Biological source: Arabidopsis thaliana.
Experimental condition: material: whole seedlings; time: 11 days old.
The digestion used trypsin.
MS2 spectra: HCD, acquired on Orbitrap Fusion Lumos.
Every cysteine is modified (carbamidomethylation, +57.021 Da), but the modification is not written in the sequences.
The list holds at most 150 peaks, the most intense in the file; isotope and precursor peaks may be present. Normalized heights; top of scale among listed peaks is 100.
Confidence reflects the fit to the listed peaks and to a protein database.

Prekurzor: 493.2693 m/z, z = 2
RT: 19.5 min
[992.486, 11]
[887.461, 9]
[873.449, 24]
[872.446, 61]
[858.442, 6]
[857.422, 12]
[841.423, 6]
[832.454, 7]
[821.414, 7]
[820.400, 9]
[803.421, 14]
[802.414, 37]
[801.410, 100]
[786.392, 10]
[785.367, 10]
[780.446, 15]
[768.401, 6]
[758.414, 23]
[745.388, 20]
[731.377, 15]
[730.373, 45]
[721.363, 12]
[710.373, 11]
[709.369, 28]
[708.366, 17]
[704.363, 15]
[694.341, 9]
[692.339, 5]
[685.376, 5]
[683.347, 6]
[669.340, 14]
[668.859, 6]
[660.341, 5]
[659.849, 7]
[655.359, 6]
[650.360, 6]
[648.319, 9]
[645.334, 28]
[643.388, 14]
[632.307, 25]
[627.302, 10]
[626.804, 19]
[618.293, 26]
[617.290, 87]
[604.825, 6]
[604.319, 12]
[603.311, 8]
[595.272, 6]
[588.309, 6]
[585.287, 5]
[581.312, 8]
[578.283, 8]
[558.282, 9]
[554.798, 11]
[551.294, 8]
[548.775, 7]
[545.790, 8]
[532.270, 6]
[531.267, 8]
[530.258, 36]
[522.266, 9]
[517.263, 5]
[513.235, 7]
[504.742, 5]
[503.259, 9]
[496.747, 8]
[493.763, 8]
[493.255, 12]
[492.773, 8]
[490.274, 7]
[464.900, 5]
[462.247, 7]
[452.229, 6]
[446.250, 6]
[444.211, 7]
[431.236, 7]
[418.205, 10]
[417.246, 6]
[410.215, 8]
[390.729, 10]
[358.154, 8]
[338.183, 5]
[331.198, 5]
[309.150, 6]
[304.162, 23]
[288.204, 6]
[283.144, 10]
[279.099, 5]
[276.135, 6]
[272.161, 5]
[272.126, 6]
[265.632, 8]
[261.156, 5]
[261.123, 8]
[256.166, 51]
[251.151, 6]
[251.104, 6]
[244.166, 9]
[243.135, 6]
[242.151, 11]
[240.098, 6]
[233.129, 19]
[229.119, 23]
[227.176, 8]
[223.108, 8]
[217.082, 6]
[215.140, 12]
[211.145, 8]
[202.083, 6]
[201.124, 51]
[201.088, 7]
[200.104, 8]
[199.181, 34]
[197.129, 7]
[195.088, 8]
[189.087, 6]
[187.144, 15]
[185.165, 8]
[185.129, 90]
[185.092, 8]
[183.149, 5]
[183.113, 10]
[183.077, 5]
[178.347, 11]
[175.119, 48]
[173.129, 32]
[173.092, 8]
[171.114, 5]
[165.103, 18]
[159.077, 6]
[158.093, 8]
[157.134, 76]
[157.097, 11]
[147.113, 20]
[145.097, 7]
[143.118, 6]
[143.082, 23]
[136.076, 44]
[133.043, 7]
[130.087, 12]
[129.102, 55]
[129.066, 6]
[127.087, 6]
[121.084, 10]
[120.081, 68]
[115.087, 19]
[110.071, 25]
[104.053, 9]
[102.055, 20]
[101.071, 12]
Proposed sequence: IAALSPEER
ID confidence: 0.99
Modified residues: none | Mass error: +0.0 ppm | Intensity explained: 35% | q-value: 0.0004 | Measured neutral mass: 984.524 Da
Annotated peaks:
  102.055 Imm-E
  157.134 a2
  158.093 y1-NH3
  175.119 y1
  185.129 b2
  256.166 b3
  265.632 y4²⁺
  272.161 internal-ALS
  304.162 y2
  309.150 y5²⁺
  513.235 y4-NH3
  530.258 y4
  531.267 y4+i
  617.290 y5
  618.293 y5+i
  730.373 y6
  731.377 y6+i
  801.410 y7
  802.414 y7+i
  803.421 y7+2i
  872.446 y8
  873.449 y8+i